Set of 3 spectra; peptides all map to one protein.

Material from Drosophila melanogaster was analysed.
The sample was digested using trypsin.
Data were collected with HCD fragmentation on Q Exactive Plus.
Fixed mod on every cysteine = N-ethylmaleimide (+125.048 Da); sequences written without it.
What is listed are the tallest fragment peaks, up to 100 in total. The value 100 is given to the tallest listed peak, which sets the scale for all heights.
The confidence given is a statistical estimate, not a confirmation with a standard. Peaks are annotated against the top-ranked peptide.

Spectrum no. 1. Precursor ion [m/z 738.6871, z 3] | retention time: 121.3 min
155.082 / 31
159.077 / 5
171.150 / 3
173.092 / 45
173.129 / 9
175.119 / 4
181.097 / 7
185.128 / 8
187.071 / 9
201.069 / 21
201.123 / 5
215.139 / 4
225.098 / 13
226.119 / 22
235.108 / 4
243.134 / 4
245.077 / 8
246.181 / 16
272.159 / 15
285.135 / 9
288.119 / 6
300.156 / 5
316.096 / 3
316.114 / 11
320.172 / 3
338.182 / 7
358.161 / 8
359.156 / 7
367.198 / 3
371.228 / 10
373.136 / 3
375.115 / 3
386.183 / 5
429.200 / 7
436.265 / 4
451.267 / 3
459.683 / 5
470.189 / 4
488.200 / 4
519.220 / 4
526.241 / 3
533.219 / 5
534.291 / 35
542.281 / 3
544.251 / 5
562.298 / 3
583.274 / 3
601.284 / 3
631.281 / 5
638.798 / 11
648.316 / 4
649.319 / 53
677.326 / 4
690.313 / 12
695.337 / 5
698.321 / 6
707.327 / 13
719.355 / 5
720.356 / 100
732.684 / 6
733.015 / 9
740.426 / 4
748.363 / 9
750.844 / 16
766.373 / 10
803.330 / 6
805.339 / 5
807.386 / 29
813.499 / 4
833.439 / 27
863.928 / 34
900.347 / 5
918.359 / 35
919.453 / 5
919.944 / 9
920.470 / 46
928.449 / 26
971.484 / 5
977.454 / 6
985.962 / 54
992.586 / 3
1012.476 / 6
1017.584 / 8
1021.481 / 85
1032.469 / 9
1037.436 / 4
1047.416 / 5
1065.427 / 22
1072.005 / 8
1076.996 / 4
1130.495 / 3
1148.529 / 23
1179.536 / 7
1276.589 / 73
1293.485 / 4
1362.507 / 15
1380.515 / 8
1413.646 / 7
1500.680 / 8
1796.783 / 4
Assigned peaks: 246.181 = y2 +VK; 690.313 = y5 +CSE; 805.339 = y6 +D; 1032.469 = y8 +LN; 1179.536 = y9 +F; 1276.589 = y10 +P; 638.798 = y10^2; 1413.646 = y11 +H; 707.327 = y11^2; 1500.680 = y12 +S; 750.844 = y12^2; 807.386 = y13^2 +L; 863.928 = y14^2 +L; 928.449 = y15^2 +E; 985.962 = y16^2 +D; 1021.481 = y17^2 +A; 1072.005 = y18^2 +T; 173.092 = b2 +AT; 359.156 = b4 +AD; 488.200 = b5 +E; 601.284 = b6 +L; 698.321 = y11-H2O^2; 919.944 = y15-NH3^2; 977.454 = y16-NH3^2; 1012.476 = y17-H2O^2; 155.082 = b2-H2O; 226.119 = b3-H2O; 470.189 = b5-H2O; 583.274 = b6-H2O; 732.684 = p-H2O^3; 733.015 = p-NH3^3; 159.077 = int AD-CO; 173.129 = int LS-CO; 187.071 = int AD; 201.123 = int LS; 215.139 = int EL-CO; 225.098 = int SH; 243.134 = int EL; 245.077 = int DE; 288.119 = int TAD; 316.096 = int CS; 316.114 = int ADE; 320.172 = int LSH-H2O; 338.182 = int LSH; 358.161 = int DEL; 429.200 = int ADEL; 451.267 = int LLSH
Best match: ATADELLSHPFLNDCSEVK (prob. 99%)

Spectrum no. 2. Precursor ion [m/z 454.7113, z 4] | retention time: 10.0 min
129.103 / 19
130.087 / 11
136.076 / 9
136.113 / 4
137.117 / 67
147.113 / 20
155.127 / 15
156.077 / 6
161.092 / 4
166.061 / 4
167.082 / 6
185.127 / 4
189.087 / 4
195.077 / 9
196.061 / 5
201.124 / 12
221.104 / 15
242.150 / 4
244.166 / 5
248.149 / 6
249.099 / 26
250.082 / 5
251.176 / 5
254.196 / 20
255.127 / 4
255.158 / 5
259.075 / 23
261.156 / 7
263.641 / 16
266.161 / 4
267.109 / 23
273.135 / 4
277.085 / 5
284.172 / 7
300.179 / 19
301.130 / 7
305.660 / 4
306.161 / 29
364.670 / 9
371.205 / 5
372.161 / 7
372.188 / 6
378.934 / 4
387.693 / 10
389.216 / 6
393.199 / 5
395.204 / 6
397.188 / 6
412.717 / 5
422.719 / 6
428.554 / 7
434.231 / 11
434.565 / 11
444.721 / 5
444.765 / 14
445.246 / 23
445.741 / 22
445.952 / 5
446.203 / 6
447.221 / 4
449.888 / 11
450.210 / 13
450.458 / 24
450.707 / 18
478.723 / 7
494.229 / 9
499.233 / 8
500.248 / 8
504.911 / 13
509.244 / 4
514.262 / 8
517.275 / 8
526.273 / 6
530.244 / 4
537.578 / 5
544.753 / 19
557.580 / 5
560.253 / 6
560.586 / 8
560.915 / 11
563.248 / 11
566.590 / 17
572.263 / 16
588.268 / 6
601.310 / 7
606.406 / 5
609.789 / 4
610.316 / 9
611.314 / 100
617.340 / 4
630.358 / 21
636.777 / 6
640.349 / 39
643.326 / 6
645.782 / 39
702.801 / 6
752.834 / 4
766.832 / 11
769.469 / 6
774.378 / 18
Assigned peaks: 147.113 = y1 +K; 284.172 = y2 +H; 526.273 = y4 +NQ; 263.641 = y4^2; 364.670 = y6^2 +SD; 504.911 = y12^3; 378.934 = y12^4; 572.263 = y14^3 +SD; 189.087 = b2 +TS; 422.719 = b7^2; 544.753 = b9^2 +ED; 588.268 = b10^2 +S; 645.782 = b11^2 +D; 702.801 = b12^2 +N; 766.832 = b13^2 +Q; 129.103 = y1-H2O; 130.087 = y1-NH3; 266.161 = y2-H2O; 395.204 = y3-NH3; 509.244 = y4-NH3; 255.127 = y4-NH3^2; 478.723 = b8-NH3^2; 636.777 = b11-H2O^2; 161.092 = a2; 450.210 = p-H2O^4; 450.458 = p-NH3^4; 450.707 = p-NH3^4 isotope
Best match: TSDIRRDEDSDNQHK (prob. 99%)

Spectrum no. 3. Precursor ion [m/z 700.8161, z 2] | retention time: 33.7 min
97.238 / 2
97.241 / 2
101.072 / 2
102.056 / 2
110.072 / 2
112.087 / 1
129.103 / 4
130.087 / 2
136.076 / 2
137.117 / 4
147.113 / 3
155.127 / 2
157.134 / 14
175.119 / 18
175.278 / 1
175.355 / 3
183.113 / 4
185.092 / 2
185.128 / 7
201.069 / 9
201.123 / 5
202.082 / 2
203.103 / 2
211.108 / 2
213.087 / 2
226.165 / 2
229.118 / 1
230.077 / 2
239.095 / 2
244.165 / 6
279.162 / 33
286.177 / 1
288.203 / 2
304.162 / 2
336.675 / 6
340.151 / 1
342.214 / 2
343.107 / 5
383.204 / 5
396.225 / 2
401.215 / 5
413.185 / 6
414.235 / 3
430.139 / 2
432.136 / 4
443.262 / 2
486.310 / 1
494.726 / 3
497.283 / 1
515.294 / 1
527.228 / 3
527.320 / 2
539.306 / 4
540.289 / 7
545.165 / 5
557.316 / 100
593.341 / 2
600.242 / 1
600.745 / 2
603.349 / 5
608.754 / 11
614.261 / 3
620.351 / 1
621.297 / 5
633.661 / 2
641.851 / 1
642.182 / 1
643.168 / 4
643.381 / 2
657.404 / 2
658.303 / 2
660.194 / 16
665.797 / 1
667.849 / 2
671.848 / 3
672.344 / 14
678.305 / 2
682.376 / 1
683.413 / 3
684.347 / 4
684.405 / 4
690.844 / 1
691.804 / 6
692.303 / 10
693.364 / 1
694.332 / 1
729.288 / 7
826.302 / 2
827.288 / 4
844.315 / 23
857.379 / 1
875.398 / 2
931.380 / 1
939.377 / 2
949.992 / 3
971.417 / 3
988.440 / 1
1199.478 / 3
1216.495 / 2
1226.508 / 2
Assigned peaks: 175.119 = y1 +R; 304.162 = y2 +E; 557.316 = y4 +PR; 672.344 = y5 +D; 336.675 = y5^2; 988.440 = y8 +NSD; 494.726 = y8^2; 1216.495 = y9 +C; 608.754 = y9^2; 185.128 = b2 +AI; 413.185 = b3 +C; 527.228 = b4 +N; 614.261 = b5 +S; 729.288 = b6 +D; 844.315 = b7 +D; 1226.508 = b10 +PRE; 539.306 = y4-H2O; 540.289 = y4-NH3; 857.379 = y7-NH3; 971.417 = y8-NH3; 1199.478 = y9-NH3; 600.242 = y9-NH3^2; 826.302 = b7-H2O; 827.288 = b7-NH3; 157.134 = a2; 691.804 = p-H2O^2; 692.303 = p-NH3^2; 185.092 = int DP-CO; 202.082 = int NS; 213.087 = int DP; 343.107 = int CN; 383.204 = int PRE; 430.139 = int CNS; 432.136 = int NSDD; 545.165 = int CNSD; 102.056 = immonium E; 112.087 = immonium R-NH3; 600.745 = y9-NH3^2 isotope
Best match: AICNSDDPRER (prob. 99%)

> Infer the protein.
non-specific serine/threonine protein kinase (Pak3, A0A0B4KGS4).

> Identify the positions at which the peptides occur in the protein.
TSDIRRDEDSDNQHK (219-233), AICNSDDPRER (282-292), ATADELLSHPFLNDCSEVK (534-552).

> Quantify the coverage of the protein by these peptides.
A total of 45 of 583 residues (8%).